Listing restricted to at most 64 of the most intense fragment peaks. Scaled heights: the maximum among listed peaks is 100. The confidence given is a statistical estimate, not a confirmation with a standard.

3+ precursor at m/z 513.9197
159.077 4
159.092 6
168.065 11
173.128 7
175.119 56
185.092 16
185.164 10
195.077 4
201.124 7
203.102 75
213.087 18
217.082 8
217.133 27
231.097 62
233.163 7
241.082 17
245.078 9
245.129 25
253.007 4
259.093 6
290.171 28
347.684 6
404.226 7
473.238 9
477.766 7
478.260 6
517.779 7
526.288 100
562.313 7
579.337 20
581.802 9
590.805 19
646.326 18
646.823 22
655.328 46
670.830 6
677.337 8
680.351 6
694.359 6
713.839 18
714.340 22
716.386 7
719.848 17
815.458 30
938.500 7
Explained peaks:
y1 175.12
a2 203.10
b2-H2O 213.09
DT internal 217.08
PF-CO internal 217.13
b2 231.10
EE-H2O internal 241.08
PF internal 245.13
EE internal 259.09
y4^2 290.17
y5^2 347.68
y6^2 404.23
PFID internal 473.24
y7^2 477.77
y8-NH3^2 517.78
y8^2 526.29
y4-NH3 562.31
y4 579.34
y9-H2O^2 581.80
y9^2 590.81
y10-H2O^2 646.33
y10-NH3^2 646.82
y10^2 655.33
y5-NH3 677.34
y5 694.36
y11^2 719.85
Proposed peptide: TEEEPFIDTFRR (0.99)
Molecular formula: C68H102N18O23
Mass error: +0.5 ppm
Share of listed intensity explained: 77%
Bonds covered: 9 of 11
Source protein: Sulfite reductase (cysI, Q9I2Q7)
Neutral mass: 1538.737 Da
Order taken from the database: T9-R11

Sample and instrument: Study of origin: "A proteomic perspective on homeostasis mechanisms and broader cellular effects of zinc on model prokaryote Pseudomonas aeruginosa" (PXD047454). The sample originates from Pseudomonas aeruginosa PAO1. Protease used: trypsin. The experiment used Q Exactive as its mass spectrometer.